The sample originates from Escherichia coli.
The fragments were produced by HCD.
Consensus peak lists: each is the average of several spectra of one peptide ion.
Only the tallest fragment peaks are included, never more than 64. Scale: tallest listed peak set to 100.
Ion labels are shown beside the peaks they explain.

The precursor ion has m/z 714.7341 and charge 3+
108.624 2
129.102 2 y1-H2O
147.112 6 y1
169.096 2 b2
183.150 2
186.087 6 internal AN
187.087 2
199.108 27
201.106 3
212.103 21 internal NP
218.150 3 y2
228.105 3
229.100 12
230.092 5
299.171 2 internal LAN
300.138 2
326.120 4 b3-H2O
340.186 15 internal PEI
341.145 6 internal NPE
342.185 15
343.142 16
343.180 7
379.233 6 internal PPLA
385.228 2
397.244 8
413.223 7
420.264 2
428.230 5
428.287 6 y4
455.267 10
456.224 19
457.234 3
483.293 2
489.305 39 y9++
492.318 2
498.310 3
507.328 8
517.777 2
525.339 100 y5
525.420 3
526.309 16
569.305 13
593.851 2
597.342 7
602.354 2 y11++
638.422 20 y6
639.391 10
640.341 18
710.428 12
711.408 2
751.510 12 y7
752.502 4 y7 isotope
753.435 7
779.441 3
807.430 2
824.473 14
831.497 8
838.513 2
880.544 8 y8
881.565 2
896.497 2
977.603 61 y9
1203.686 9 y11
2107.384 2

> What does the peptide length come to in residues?
20 amino acid residues.

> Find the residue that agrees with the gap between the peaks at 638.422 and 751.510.
Peak-to-peak difference 113.088; matches leucine or isoleucine (L/I), residue mass 113.084.

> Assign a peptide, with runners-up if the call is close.
APM(+43.99)ILALANPEPEILPPLAK
Assignment confidence: 99%

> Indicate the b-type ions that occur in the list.
b2.

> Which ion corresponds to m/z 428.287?
Ion: y4. m/z: 428.287. Corresponds to the last 4 residues (PLAK), charge 1+.

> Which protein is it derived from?
NADP-dependent malic enzyme (maeB, P76558), residues 280 to 299.

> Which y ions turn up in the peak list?
y1, y2, y4, y5, y6, y7, y8, y9 and y11.